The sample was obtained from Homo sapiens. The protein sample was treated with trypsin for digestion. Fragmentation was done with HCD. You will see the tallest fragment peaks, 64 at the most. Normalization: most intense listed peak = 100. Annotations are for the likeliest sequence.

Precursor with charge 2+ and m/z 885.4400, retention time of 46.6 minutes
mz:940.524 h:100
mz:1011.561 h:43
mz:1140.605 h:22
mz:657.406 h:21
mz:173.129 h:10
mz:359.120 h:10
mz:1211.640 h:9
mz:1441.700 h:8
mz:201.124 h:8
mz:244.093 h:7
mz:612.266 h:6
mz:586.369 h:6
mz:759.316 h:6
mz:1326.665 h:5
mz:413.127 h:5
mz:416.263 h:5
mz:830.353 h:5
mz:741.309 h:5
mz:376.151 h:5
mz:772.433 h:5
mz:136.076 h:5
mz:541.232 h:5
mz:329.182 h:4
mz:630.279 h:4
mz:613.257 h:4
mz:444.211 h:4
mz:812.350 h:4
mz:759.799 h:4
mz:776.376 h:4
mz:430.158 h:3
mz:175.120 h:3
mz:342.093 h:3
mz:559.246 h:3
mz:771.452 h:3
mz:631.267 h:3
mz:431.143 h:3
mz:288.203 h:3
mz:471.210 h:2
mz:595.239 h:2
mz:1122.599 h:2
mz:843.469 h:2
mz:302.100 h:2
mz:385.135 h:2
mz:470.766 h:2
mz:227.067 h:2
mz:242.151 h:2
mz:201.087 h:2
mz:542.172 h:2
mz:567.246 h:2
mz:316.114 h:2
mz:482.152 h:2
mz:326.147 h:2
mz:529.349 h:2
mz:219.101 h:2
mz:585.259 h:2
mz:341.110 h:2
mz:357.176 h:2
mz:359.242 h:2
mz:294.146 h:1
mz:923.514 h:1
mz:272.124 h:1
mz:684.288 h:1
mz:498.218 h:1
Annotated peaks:
ion	m/z
y1	175.12
y2	288.20
y3	359.24
y4	416.26
y5	529.35
y6	586.37
y7	657.41
y8	772.43
y9	843.47
y10	940.52
y10²⁺	470.77
y11	1011.56
y12	1140.61
y13	1211.64
y14	1326.67
y15	1441.70
b2	201.12
b3	329.18
b4	444.21
b6	630.28
b7	759.32
b8	830.35
y12-H2O	1122.60
y16-H2O²⁺	776.38
b5-H2O	541.23
b6-H2O	612.27
b7-H2O	741.31
b8-H2O	812.35
a2	173.13
internal-AE	201.09
internal-LQ	242.15
internal-QD	244.09
internal-AEA	272.12
internal-DDA	302.10
internal-DAE	316.11
internal-LQD	357.18
internal-QDD	359.12
internal-QDDA	430.16
internal-DDAE	431.14
Candidate peptides:
- SLQDDAEAPADAGLGALR | very strong
Explained intensity: 85%
Bond coverage: 16 of 17